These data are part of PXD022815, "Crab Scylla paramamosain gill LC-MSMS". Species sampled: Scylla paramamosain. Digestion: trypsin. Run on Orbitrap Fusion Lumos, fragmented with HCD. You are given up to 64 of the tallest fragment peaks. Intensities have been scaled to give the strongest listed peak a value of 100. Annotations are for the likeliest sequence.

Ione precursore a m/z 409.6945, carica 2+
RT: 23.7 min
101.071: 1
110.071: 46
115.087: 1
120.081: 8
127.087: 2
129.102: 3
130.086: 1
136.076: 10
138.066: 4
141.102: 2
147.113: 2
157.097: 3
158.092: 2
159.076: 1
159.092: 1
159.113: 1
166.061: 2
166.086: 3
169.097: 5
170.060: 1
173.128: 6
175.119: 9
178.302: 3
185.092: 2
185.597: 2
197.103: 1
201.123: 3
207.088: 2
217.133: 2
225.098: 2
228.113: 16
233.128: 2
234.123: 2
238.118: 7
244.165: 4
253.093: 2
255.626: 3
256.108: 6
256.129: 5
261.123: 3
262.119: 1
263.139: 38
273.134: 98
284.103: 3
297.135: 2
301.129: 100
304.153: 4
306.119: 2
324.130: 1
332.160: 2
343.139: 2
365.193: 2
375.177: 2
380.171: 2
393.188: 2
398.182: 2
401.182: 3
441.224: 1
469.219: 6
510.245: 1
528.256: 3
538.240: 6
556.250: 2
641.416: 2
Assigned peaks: y1 = 166.086; y2 = 263.139; b2 = 301.129; b3 = 398.182; b4 = 469.219; b5 = 556.250; y3-H2O = 332.160; b3-H2O = 380.171; b5-H2O = 538.240; a2 = 273.134; a4 = 441.224; a5 = 528.256; prec-NH3²⁺ = 401.182; int. PA-CO = 141.102; int. SP-CO = 157.097; int. AS = 159.076; int. PA = 169.097; int. SP = 185.092; int. YP-CO = 233.128; int. PAS-H2O = 238.118; int. PAS = 256.129; int. YP = 261.123; Imm-H = 110.071; Imm-F = 120.081; Imm-Y = 136.076
Likeliest peptide: HYPASPF - fairly confident, 95%
Modifications: none; Calculated monoisotopic mass: 817.3759 Da; Precursor error: -1.8 ppm; Explained intensity: 76%; Backbone bonds with an ion: 5 of 6; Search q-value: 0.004; Neutral mass: 817.374 Da; Specificity: one end was not made by the enzyme